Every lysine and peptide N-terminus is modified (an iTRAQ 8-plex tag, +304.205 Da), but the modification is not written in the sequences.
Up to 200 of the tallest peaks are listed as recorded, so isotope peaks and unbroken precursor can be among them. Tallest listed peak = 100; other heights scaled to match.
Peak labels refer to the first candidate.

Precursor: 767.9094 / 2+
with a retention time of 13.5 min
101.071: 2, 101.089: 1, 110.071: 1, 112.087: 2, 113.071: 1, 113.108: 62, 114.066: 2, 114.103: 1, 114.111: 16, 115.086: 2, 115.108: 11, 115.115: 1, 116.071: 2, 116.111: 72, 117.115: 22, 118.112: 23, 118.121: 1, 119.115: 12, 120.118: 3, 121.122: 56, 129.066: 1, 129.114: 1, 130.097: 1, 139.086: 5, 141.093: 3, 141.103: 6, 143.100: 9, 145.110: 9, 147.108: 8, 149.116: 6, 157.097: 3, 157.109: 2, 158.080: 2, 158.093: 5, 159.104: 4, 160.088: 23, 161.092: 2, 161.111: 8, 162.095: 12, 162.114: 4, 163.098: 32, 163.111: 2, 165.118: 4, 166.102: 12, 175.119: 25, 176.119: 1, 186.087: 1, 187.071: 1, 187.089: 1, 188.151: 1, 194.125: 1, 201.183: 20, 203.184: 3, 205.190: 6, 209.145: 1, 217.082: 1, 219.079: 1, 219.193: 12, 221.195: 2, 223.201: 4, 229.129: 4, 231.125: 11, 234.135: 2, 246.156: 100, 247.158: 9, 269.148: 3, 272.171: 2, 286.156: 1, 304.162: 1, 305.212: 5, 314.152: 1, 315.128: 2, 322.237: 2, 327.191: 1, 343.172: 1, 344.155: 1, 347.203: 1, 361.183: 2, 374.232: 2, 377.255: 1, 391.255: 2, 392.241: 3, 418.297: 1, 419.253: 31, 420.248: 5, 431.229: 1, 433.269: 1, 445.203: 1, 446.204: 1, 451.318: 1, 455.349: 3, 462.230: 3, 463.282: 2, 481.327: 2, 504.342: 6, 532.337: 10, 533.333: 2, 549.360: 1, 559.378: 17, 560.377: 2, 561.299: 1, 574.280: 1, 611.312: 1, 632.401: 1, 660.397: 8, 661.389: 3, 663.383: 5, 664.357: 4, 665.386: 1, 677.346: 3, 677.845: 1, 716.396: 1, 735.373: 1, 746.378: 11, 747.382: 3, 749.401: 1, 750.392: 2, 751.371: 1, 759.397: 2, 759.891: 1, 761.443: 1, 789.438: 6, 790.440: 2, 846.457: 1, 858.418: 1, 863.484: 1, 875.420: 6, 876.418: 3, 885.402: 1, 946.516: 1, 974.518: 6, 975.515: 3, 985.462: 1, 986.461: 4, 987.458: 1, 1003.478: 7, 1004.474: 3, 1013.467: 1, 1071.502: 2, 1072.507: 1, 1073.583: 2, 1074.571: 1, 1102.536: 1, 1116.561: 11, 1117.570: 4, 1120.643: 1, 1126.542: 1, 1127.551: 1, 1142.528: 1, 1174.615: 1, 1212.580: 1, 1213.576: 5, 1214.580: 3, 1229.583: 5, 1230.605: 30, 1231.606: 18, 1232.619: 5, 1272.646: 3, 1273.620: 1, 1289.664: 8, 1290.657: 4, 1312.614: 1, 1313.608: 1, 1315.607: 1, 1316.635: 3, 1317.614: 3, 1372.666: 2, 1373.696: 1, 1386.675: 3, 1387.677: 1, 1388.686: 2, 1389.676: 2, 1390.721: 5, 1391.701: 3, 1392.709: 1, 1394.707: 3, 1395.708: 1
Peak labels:
175.119  y1 +R
246.156  y2 +A
361.183  y3 +D
462.230  y4 +T
561.299  y5 +V
746.378  y7 +GQ
875.420  y8 +E
1003.478  y9 +Q
1116.561  y10 +L
419.253  b1 +N
532.337  b2 +L
660.397  b3 +Q
789.438  b4 +E
846.457  b5 +G
974.518  b6 +Q
1073.583  b7 +V
1289.664  b9 +TD
157.109  y1-18
158.093  y1-17
229.129  y2-17
343.172  y3-18
344.155  y3-17
445.203  y4-17
985.462  y9-18
1272.646  b9-17
391.255  a1
504.342  a2
632.401  a3
761.443  a4
759.397  precursor-17^2
186.087  internal GQ
187.071  internal EG
217.082  internal TD
315.128  internal QEG
101.071  Imm-Q
112.087  Imm-R-17
129.114  Imm-R
305.212  cleaved tag
113.108  tag reporter
114.103  tag reporter
114.111  tag reporter
115.108  tag reporter
115.115  tag reporter
116.111  tag reporter
117.115  tag reporter
118.112  tag reporter
118.121  tag reporter
119.115  tag reporter
120.118  tag reporter
121.122  tag reporter
247.158  y2 13C
446.204  y4-17 13C
747.382  y7 13C
790.440  b4 13C
876.418  y8 13C
975.515  b6 13C
1004.474  y9 13C
1117.570  y10 13C
1290.657  b9 13C
Likeliest peptide: NLQEGQVTDAR
Assignment confidence: 0.99
Modifications: only the fixed ones
Molecular formula: C56[13C]7H107N20[15N]O23
Calculated mass: 1533.8054 Da
Mass error: -0.7 ppm
Intensity explained: 58%
Bond coverage: 10 of 10
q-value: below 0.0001
Observed mass: 1533.804 Da

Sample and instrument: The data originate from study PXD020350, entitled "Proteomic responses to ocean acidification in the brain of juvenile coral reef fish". Source species: Acanthochromis polyacanthus. Conditions of this sample: material: whole brain; time: juvenile, 5 weeks old; extract: protein, tryptic peptides, SCX fractionated; mixed channels: control and elevated CO2 (short-term, long-term, inter-generational) for sensitive and tolerant parental phenotypes. Proteins were subjected to digestion with trypsin. MS/MS acquired on Q Exactive HF.